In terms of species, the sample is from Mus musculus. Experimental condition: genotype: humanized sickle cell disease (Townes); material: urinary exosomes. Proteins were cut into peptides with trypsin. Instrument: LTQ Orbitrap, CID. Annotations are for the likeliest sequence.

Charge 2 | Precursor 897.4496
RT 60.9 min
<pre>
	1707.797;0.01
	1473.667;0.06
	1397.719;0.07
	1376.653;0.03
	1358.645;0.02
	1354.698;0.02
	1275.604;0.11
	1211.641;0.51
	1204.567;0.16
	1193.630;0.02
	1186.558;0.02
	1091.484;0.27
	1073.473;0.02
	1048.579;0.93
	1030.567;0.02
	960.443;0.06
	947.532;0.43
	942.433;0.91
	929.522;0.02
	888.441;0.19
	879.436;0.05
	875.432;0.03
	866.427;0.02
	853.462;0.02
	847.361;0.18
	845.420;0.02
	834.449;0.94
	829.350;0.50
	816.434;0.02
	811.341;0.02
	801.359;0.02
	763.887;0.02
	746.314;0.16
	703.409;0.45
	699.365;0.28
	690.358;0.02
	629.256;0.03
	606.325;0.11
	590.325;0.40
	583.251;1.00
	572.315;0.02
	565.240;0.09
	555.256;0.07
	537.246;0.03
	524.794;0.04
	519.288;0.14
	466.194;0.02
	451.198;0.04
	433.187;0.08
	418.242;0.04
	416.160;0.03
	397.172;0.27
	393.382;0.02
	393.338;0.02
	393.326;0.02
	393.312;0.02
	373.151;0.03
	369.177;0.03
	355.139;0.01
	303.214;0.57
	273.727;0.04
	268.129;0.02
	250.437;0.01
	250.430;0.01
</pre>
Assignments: b5 583.251 | y7 834.449 | y9 1048.579 | b8-H2O 942.433 | y2 303.214 | y10 1211.641 | b7-H2O 829.350 | y6 703.409 | y8 947.532 | y5 590.325 | y11(2+) 699.365 | b4 397.172 | b9 1091.484 | precursor-H2O(2+) 888.441 | b7 847.361 | b6 746.314 | b10 1204.567 | y4 519.288 | y10(2+) 606.325 | b11 1275.604 | b5-H2O 565.240 | internal WYT-H2O 433.187 | a5 555.256 | y11 1397.719 | b13-H2O 1473.667 | b8 960.443 | y3 418.242 | internal WYT 451.198 | y9(2+) 524.794 | b12 1376.653 | internal GEW 373.151 | a4 369.177 | y12(2+) 763.887 | b3 268.129 | b9-H2O 1073.473 | b12-H2O 1358.645 | y11-H2O(2+) 690.358 | y10-H2O 1193.630 | y5-H2O 572.315 | y9-H2O 1030.567 | y7-H2O 816.434 | b10-H2O 1186.558 | y8-H2O 929.522 | internal GEW-H2O 355.139
What it could be:
  IN[Ammonia-loss]GEWYTIMLATDKR (0.70)
  something unlisted (0.30)
Neutral mass: 1792.885 Da